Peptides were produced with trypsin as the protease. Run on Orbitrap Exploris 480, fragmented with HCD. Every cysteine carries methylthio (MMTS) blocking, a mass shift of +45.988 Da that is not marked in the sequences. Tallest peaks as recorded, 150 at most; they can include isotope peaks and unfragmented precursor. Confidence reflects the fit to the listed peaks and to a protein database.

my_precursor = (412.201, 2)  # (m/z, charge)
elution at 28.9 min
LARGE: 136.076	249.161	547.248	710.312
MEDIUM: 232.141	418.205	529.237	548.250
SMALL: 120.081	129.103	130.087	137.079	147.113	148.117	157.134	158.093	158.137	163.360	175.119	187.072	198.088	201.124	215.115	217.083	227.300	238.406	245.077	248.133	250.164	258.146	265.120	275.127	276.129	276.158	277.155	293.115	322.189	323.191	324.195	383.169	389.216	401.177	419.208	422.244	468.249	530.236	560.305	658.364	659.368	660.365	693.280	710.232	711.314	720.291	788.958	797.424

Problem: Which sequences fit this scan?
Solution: LYEGEGR, strong; alternatively LYEEGGR, very weak
Different peptides fit this precursor.

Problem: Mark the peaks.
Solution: y5 at 547.248 | immonium Y at 136.076 | y6 at 710.312 | a2 at 249.161 | y4 at 418.205 | y2 at 232.141 | y5 iso1 at 548.250 | y5-H2O at 529.237 | y6 iso1 at 711.314 | b2 at 277.155 | y1 at 175.119 | y1-NH3 at 158.093 | y4 iso1 at 419.208 | y5-H2O²⁺ at 265.120 | a2 iso1 at 250.164 | immonium Y iso1 at 137.079 | y2-NH3 at 215.115 | internal EG at 187.072 | y5-H2O iso1 at 530.236 | internal YE at 293.115 | y4-NH3 at 401.177 | y6-NH3 at 693.280

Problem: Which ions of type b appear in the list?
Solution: b2.

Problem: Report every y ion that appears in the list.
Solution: y1, y2, y4, y5 and y6.

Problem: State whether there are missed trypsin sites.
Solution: The peptide contains none.

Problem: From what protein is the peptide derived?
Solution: Glutathione reductase, cytosolic (At3g24170, P48641), residues 141 to 147; number of other genes with the same peptide: 1.